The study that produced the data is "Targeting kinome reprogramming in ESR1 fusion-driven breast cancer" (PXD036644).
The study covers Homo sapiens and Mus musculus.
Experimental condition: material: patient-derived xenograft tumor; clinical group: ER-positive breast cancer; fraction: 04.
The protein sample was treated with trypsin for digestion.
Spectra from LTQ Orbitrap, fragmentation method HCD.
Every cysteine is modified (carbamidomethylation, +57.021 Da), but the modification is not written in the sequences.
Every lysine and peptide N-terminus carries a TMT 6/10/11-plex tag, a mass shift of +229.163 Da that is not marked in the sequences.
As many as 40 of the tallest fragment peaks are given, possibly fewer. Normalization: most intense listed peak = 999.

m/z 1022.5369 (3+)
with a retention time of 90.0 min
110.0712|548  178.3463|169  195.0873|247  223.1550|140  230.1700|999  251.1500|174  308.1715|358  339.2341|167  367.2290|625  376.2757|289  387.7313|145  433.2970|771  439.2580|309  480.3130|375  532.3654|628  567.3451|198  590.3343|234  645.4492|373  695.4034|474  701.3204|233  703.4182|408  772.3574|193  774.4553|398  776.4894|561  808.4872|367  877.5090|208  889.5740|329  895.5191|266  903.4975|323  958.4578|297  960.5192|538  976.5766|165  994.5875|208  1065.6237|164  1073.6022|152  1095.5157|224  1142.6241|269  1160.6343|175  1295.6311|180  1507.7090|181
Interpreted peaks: 230.1700 = whole tag | 110.0712 = imm(H) | 960.5192 = b8 | 703.4182 = b5 | 774.4553 = b6 | 903.4975 = b7 | 958.4578 = y9 | 1142.6241 = b10-H2O | 590.3343 = b4 | 701.3204 = y6 | 1095.5157 = y10 | 772.3574 = y7 | 1507.7090 = y14 | 1295.6311 = y12 | 1160.6343 = b10 | 1073.6022 = b9
ID: TATSLAEGLSLVVSPDSIHSVAPENEGR, 90%
Formula: C128[13C]4H218N35[15N]O47
Calculated mass: 3064.5880 Da
Precursor error: +0.3 ppm
Matched intensity: 41%
Backbone bonds with an ion: 13 of 27
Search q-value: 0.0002
Precursor neutral mass: 3064.589 Da
Order not fixed by the main ion series: T1-S4, L11-S14, P15-D16, S17-I18, S20-V21, P23-R28